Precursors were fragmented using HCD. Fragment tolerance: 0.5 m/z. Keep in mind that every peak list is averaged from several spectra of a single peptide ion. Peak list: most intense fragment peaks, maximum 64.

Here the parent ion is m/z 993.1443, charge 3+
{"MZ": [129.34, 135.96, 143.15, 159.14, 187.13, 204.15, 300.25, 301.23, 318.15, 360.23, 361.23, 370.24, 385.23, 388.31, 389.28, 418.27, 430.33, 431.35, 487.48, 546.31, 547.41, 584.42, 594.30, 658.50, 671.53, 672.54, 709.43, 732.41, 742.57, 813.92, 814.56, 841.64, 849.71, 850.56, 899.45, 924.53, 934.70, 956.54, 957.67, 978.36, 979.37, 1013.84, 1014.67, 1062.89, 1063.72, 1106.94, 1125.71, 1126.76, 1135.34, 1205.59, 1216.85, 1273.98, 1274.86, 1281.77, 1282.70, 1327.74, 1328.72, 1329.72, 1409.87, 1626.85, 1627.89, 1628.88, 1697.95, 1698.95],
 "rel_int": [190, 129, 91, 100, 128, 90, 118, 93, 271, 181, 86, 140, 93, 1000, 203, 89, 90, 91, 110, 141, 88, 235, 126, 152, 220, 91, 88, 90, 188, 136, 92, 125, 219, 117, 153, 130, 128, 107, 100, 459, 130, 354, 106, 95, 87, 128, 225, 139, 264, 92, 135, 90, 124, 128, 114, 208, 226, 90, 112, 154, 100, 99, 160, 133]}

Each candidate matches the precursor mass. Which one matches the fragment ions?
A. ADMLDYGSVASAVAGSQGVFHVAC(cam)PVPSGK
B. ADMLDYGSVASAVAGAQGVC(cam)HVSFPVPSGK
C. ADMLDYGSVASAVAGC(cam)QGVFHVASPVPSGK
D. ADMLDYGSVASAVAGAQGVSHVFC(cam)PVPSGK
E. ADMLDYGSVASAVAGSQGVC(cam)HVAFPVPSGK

Choose C, ADMLDYGSVASAVAGC(cam)QGVFHVASPVPSGK.

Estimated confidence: 99%
Ion assignments: a2 159.14; b2 187.13; y2 204.15; b3-H2O 300.25; b3 318.15; y4 388.31; y4 isotope 389.28; b4 431.35; y5 487.48; b5 546.31; y6 584.42; y7 671.53; y7 isotope 672.54; b6 or y22+++ 709.43; y8 742.57; y16++ 813.92; y9 841.64; y17++ 849.71; y18++ 899.45; a9 924.53; y19++ 934.70; y20++ 978.36; y21++ 1013.84; y23++ 1106.94; y11 1125.71; y11 isotope 1126.76; y24++ 1135.34; y25++ 1216.85; y13 1281.77; y13 isotope 1282.70; y14 1409.87; y16 1626.85; y16 isotope 1627.89; y17 1697.95; y17 isotope 1698.95